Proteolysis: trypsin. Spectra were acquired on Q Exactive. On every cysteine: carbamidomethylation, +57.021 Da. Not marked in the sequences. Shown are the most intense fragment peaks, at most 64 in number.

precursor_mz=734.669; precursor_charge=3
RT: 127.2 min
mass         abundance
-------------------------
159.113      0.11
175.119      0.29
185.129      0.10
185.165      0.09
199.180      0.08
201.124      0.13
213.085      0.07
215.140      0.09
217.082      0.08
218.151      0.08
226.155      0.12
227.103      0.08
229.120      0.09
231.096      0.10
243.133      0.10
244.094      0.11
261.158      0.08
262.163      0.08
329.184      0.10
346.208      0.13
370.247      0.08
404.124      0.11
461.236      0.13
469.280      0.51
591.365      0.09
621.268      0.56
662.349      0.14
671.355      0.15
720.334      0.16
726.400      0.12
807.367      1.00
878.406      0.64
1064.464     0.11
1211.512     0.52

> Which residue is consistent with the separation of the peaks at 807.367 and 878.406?
The two peaks differ by 71.039; this matches alanine (A), residue mass 71.037.

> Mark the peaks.
807.367: y7, 878.406: y8, 621.268: y5, 1211.512: b10, 720.334: y6, 201.124: y2-NH3, 461.236: y4, 346.208: y3, 226.155: b2, 244.094: int(DQ), 1064.464: b9-H2O, 404.124: int(CDQ), 329.184: y3-NH3, 231.096: int(ET), 185.129: int(LA), 243.133: int(EL), 215.140: int(EL-CO), 218.151: y2

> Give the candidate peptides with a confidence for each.
KPFFGCDETELASVCDQAK
Assignment confidence: 0.99

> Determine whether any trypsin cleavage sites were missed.
There are none.